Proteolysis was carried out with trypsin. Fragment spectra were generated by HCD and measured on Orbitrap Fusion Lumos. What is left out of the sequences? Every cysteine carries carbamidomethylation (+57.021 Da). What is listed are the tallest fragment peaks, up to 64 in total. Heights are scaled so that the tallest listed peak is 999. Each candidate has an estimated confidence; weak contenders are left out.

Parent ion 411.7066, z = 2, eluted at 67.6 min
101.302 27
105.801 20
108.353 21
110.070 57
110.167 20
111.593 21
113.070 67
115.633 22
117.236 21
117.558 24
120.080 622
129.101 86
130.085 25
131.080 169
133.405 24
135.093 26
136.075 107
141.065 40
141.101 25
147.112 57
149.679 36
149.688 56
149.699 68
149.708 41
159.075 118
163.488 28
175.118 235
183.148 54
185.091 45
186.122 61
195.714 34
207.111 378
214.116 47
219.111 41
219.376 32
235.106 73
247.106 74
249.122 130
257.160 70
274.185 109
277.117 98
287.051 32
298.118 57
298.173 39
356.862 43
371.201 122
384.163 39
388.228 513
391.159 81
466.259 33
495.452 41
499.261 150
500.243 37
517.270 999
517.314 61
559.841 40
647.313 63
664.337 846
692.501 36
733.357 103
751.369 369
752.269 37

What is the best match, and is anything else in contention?
- ASFENVR (0.99)

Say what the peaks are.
{"175.12": "y1", "274.19": "y2", "388.23": "y3", "517.27": "y4", "664.34": "y5", "751.37": "y6", "159.08": "b2", "257.16": "y2-NH3", "371.20": "y3-NH3", "499.26": "y4-H2O", "500.24": "y4-NH3", "647.31": "y5-NH3", "733.36": "y6-H2O", "141.07": "b2-H2O", "131.08": "a2", "186.12": "int(NV-CO)", "207.11": "int(SF-CO)", "214.12": "int(NV)", "235.11": "int(SF)", "249.12": "int(FE-CO)", "277.12": "int(FE)", "391.16": "int(FEN)", "120.08": "immonium F"}

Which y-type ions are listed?
y1, y2, y3, y4, y5 and y6.

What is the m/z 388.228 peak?
That's y3 at m/z 388.228, in other words the last 3 residues (NVR), charge 1+.

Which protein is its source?
Ras-related C3 botulinum toxin substrate 1 (Rac1, P63001), residues 88 to 94; the same sequence is also encoded elsewhere (other genes: 1).